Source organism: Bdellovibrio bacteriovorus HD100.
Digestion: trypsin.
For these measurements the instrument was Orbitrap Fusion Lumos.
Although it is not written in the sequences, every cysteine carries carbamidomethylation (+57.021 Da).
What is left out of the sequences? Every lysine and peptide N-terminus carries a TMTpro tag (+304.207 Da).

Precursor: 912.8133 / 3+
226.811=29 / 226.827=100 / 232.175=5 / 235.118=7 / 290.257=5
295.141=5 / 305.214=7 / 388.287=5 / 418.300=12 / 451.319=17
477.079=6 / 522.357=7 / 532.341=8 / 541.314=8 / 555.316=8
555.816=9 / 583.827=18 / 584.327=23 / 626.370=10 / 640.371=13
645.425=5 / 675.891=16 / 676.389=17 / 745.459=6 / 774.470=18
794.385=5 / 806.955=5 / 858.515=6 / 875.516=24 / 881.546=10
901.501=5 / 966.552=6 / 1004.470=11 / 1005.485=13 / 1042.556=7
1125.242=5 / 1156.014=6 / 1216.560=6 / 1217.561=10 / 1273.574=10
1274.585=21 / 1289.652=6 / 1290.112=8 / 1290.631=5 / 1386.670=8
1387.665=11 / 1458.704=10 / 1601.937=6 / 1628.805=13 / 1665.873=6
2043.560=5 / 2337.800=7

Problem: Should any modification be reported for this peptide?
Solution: No, nothing to report.

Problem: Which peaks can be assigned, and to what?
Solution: 1004.47 [y8], 1216.56 [y10], 1273.57 [y11], 1386.67 [y12], 418.30 [b1], 532.34 [b2], 645.43 [b3], 774.47 [b4], 875.52 [b5], 555.32 [b7 2+], 583.83 [b8 2+], 640.37 [b9 2+], 675.89 [b10 2+], 305.21 [intact tag], 555.82 [b7 2+ isotope], 584.33 [b8 2+ isotope], 676.39 [b10 2+ isotope], 1387.67 [y12 isotope]

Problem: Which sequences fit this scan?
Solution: LNLETPHGLALGPDGFYYIGER (prob. 99%)